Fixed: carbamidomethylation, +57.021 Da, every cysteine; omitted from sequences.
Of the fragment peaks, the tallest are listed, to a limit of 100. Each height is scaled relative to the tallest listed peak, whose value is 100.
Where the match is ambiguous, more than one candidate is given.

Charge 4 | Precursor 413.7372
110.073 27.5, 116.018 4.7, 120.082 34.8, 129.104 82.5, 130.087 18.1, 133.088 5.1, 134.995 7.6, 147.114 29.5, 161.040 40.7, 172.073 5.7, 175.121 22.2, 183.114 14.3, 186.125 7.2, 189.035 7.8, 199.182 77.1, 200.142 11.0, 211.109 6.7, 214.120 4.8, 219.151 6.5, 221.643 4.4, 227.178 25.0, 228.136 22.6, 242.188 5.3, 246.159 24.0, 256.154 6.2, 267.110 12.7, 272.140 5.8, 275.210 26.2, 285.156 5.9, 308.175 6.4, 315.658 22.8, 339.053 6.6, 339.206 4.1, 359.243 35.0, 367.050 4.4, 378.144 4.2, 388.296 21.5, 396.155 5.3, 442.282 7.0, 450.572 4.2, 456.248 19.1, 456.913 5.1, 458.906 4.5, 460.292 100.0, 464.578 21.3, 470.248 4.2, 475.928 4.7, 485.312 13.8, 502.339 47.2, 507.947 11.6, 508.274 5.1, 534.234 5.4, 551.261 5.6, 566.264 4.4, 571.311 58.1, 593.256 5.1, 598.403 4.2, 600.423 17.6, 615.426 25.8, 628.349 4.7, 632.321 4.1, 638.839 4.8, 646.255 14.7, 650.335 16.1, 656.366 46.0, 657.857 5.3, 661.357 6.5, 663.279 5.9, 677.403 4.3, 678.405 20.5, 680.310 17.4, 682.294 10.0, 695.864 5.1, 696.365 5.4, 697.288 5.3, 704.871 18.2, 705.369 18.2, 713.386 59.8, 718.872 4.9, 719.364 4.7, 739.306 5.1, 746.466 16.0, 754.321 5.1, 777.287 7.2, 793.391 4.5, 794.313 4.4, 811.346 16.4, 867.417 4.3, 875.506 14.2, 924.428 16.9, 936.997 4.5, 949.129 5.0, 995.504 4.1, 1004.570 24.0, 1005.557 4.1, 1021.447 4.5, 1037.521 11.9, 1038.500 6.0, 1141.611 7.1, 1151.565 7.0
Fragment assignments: 110.073 is immonium H, 129.104 is y1-18, 130.087 is y1-17, 147.114 is y1, 199.182 is a2, 227.178 is b2, 275.210 is y2, 285.156 is LNG internal, 308.175 is GLH internal, 378.144 is HEE-18 internal, 388.296 is y3, 396.155 is HEE internal, 475.928 is y12^3+, 485.312 is y4-17, 502.339 is y4, 571.311 is y9^2+, 598.403 is y5-17, 615.426 is y5, 656.366 is y11^2+, 704.871 is y12-17^2+, 705.369 is y12-17^2+ isotope, 713.386 is y12^2+, 746.466 is y6, 875.506 is y7, 1037.521 is b9, 1141.611 is y9
Proposed peptide: ILNGLHEEMLNLKK
Posterior probability: 99%
Alternative assignments: none
Molecular formula: C73H126N20O21S
Calculated mass: 1650.9127 Da
Matched intensity: 45%
Bonds covered: 10 of 13
Taxon: Homo sapiens
Measured neutral mass: 1650.920 Da
Residues the ladder does not order: G4-L5, H6-E7

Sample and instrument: The biological material was derived from Homo sapiens. These are HCD spectra.